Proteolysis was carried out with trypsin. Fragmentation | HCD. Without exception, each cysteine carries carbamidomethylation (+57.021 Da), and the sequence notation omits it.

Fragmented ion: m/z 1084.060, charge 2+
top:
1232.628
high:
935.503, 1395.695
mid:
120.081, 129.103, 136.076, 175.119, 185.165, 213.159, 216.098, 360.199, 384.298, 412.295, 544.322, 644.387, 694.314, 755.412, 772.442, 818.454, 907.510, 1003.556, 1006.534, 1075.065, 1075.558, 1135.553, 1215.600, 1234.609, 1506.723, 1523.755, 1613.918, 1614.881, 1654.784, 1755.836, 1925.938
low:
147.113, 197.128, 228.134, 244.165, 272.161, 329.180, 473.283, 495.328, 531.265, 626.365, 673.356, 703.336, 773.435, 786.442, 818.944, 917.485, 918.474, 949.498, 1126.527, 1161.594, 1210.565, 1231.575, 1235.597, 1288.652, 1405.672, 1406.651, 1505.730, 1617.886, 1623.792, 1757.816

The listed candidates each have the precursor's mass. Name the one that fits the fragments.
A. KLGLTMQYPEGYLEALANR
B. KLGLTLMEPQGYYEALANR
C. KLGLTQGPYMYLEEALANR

A
The number of matched b and y ions is 21 for A, 10 for B and 10 for C.

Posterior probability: 0.99
Assigned peaks:
136.076 → Y immonium
175.119 → y(1)
272.161 → internal GLT
360.199 → y(3)
384.298 → a(4)
412.295 → b(4)
473.283 → y(4)
495.328 → b(5)-H2O
544.322 → y(5)
626.365 → b(6)-H2O
644.387 → b(6)
673.356 → y(6)
755.412 → b(7)-NH3
772.442 → b(7)
786.442 → y(7)
907.510 → a(8)
917.485 → b(8)-H2O
918.474 → b(8)-NH3
935.503 → b(8)
949.498 → y(8)
1006.534 → y(9)
1075.065 → prec-H2O²⁺
1075.558 → prec-NH3²⁺
1135.553 → y(10)
1161.594 → b(10)
1215.600 → y(11)-NH3
1232.628 → y(11)
1395.695 → y(12)
1505.730 → y(13)-H2O
1506.723 → y(13)-NH3
1523.755 → y(13)
1623.792 → b(14)
1654.784 → y(14)
1755.836 → y(15)
1925.938 → y(17)